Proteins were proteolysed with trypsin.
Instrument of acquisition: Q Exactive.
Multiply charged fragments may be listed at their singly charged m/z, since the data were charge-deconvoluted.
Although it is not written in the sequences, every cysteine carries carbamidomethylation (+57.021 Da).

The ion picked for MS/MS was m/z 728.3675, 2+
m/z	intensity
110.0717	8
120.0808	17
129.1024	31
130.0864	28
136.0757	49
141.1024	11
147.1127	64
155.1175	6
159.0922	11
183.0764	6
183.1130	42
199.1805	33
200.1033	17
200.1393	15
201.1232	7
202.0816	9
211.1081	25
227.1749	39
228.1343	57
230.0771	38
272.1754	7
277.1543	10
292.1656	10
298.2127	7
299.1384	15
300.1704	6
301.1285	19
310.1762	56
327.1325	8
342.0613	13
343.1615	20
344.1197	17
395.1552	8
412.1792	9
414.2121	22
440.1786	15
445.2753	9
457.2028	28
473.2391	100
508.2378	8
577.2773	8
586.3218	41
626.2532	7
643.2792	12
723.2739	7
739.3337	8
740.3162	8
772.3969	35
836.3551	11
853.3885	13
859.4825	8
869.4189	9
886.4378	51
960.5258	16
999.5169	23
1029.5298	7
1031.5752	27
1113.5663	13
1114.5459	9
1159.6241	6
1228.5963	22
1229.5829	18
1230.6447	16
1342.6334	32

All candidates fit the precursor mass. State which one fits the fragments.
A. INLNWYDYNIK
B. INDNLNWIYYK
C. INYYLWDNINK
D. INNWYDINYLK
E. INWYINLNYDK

Selected: B, INDNLNWIYYK. Counting the matched b and y ions gives 4 for A, 13 for B, 4 for C, 5 for D and 6 for E.

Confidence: high
Ions assigned: 129.1024: y1-H2O+ | 130.0864: y1-NH3+ | 136.0757: Y immonium | 147.1127: y1+ | 159.0922: W immonium | 200.1393: a2+ | 202.0816: int. ND-CO | 211.1081: b2-NH3+ | 228.1343: b2+ | 230.0771: int. ND | 272.1754: int. WI-CO | 277.1543: int. IY | 292.1656: y2-H2O+ | 299.1384: int. YY-CO | 300.1704: int. WI | 301.1285: int. NW | 310.1762: y2+ | 327.1325: int. YY | 343.1615: b3+ | 344.1197: int. NDN | 414.2121: int. LNW | 440.1786: b4-NH3+ | 457.2028: b4+ | 473.2391: y3+ | 577.2773: int. NWIY | 586.3218: y4+ | 772.3969: y5+ | 853.3885: b7-NH3+ | 869.4189: y6-NH3+ | 886.4378: y6+ | 999.5169: y7+ | 1113.5663: y8+ | 1228.5963: y9+ | 1342.6334: y10+